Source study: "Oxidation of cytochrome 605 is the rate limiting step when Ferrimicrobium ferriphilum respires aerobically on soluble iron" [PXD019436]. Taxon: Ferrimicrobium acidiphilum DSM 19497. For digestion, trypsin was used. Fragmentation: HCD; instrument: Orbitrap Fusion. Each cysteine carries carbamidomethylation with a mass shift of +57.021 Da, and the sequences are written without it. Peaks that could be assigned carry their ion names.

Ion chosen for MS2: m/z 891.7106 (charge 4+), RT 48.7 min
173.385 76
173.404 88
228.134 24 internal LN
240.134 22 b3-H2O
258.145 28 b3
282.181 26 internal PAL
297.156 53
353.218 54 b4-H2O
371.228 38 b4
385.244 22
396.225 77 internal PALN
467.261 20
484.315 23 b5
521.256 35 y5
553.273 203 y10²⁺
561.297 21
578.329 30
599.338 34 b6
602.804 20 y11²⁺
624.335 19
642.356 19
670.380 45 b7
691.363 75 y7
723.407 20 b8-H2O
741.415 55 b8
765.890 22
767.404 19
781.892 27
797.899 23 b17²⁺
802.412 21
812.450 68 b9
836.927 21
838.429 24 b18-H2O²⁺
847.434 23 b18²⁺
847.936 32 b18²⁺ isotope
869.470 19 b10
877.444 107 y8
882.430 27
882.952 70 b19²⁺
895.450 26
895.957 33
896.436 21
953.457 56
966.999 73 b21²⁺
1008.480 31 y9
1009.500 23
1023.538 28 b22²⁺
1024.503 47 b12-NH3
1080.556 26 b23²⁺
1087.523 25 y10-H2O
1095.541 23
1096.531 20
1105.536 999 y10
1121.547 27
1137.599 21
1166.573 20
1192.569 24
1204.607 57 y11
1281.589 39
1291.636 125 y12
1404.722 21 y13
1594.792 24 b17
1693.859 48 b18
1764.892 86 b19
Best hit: AVSLLN[Deamidated]AAAGN[Deamidated]GIAHTMVAPALNLSVPMWGLSGTEK
Match confidence: very high, 98%
Mods: deamidation on N6 and deamidation on N11
Mass error: -0.9 ppm
Matched intensity: 77%
Cleavages seen: 21 of 35
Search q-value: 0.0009
Organism: Ferrimicrobium acidiphilum
Observed mass: 3562.813 Da